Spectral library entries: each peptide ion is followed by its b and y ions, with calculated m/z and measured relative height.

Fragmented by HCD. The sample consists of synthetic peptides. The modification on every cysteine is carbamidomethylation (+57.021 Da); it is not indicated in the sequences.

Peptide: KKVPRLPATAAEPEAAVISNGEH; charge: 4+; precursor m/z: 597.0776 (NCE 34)
129.102	22	b(2)++
156.077	100	y(1)
257.197	3	b(2)
285.119	5	y(2)
328.654	3	y(6)++
342.141	6	y(3)
356.266	4	b(3)
421.591	2	b(12)+++
453.942	4	b(13)+++
456.184	12	y(4)
496.324	2	b(9)++
496.956	5	b(14)+++
520.635	4	b(15)+++
531.843	10	b(10)++
543.216	53	y(5)
544.314	2	b(16)+++
562.273	3	y(11)++
567.361	24	b(11)++
631.883	93	b(12)++
656.300	52	y(6)
680.409	6	b(13)++
744.930	44	b(14)++
755.368	15	y(7)
780.449	29	b(15)++
815.967	35	b(16)++
826.405	8	y(8)
865.502	7	b(17)++
897.442	6	y(9)
1062.678	2	b(10)
1133.715	3	b(11)
1262.758	8	b(12)

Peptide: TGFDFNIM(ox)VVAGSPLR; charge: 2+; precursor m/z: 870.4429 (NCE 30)
159.076	10	b(2)
175.119	15	y(1)
306.145	10	b(3)
385.256	37	y(3)
421.172	37	b(4)
472.288	14	y(4)
529.309	54	y(5)
568.240	9	b(5)
600.346	92	y(6)
682.283	12	b(6)
699.415	82	y(7)
791.408	4	y(14)++
795.367	17	b(7)
798.483	60	y(8)
942.403	9	b(8)
945.519	100	y(9)
1041.471	8	b(9)
1058.603	45	y(10)
1140.539	6	b(10)
1172.646	51	y(11)
1319.714	12	y(12)
1434.741	12	y(13)

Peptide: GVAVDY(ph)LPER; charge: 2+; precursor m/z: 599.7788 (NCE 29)
157.097	23	b(2)
175.119	4	y(1)
228.134	34	b(3)
327.203	3	b(4)
401.214	16	y(3)
436.681	4	y(6)++
486.215	13	y(7)++
514.298	10	y(4)
521.734	3	y(8)++
757.328	22	y(5)
872.355	100	y(6)
971.423	36	y(7)
1042.460	32	y(8)

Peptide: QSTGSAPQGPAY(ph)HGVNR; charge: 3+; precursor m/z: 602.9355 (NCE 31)
175.119	3	y(1)
216.098	6	b(2)
289.162	3	y(2)
291.659	2	y(5)++
317.146	2	b(3)
388.230	1	y(3)
413.174	2	y(6)++
445.252	9	y(4)
497.219	19	y(8)++
525.729	30	y(9)++
532.236	1	b(6)
582.311	9	y(5)
629.289	4	b(7)
638.285	100	y(11)++
673.804	15	y(12)++
717.320	4	y(13)++
745.830	9	y(14)++
796.354	13	y(15)++
825.340	5	y(6)
839.870	4	y(16)++
896.377	3	y(7)
993.430	12	y(8)
1050.452	21	y(9)
1275.563	4	y(11)

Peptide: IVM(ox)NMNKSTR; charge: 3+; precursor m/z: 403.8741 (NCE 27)
175.119	7	y(1)
213.160	9	b(2)
276.167	4	y(2)
363.199	13	y(3)
368.692	2	y(6)++
425.714	14	y(7)++
467.728	14	b(8)++
474.238	1	b(4)
491.294	8	y(4)
499.231	97	y(8)++
548.766	100	y(9)++
605.337	13	y(5)
736.377	9	y(6)
850.420	17	y(7)

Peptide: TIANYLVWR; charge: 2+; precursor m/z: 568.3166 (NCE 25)
175.119	4	y(1)
215.139	40	b(2)
286.176	8	b(3)
361.198	13	y(2)
400.219	3	b(4)
460.267	15	y(3)
517.793	2	y(8)++
563.282	4	b(5)
573.351	23	y(4)
736.414	16	y(5)
850.457	23	y(6)
921.494	100	y(7)

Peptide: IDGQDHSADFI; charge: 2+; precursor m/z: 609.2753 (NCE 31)
132.102	55	y(1)
229.118	35	b(2)
279.170	39	y(2)
470.194	29	b(9)++
543.728	10	b(10)++
666.284	9	b(6)
689.325	5	y(6)
753.316	9	b(7)
824.353	12	b(8)
939.380	100	b(9)
1086.449	61	b(10)
1104.459	23	y(10)